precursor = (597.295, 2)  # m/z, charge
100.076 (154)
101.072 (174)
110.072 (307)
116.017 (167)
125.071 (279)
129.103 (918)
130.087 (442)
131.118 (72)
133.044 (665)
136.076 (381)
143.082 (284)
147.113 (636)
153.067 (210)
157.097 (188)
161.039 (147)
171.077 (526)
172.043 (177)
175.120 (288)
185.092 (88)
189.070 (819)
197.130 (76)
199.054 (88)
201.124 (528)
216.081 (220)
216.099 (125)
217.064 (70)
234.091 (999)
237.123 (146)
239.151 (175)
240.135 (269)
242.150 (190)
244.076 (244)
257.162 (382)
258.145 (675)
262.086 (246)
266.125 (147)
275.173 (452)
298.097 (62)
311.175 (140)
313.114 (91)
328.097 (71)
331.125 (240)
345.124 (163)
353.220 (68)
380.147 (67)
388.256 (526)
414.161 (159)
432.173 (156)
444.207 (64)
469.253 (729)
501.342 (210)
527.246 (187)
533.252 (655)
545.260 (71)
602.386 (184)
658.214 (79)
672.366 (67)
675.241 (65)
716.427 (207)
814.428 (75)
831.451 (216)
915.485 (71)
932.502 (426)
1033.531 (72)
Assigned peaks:
y1 +K 147.11
y2 +Q 275.17
y3 +L 388.26
y4 +L 501.34
y5 +T 602.39
y6 +N 716.43
y7 +D 831.45
y8 +T 932.50
b2 +C[Carbamidomethyl]T 262.09
y1-H2O 129.10
y1-NH3 130.09
y2-H2O 257.16
y2-NH3 258.15
y7-NH3 814.43
y8-NH3 915.49
b2-H2O 244.08
b3-H2O 345.12
b6-H2O 675.24
a1 133.04
a2 234.09
int TDN-H2O 313.11
int TDN 331.13
int TTDN 432.17
int DNTL 444.21
immonium Q 101.07
Matches:
1) C[Carbamidomethyl]TTDNTLLQK (99%)
PTMs: carbamidomethylation on C1
Elemental formula: C48H84N14O19S
Share of listed intensity explained: 50%
Bond coverage: 8 of 9
Protein match: Multifunctional protein pyr-3 (pyr-3, Q7S8A6)
Residues: 410-419
Observed mass: 1192.575 Da
Stretches of unproven order: C1-T2

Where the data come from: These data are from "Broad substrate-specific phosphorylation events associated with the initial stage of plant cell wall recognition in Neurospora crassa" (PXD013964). The sample derives from Neurospora crassa. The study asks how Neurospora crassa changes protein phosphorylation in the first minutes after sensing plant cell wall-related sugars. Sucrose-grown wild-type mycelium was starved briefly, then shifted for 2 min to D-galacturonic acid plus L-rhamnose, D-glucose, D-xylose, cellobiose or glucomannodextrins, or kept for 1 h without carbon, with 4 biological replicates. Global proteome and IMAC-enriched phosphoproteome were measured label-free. Sample conditions: strain: FGSC 2489; genotype: wild type; medium: Vogel's salts, pre-grown on 2% sucrose; treatment: D-xylose; dose: 2 mM; time: 2 minute. The digesting enzyme was trypsin. Note that the instrument was Q Exactive.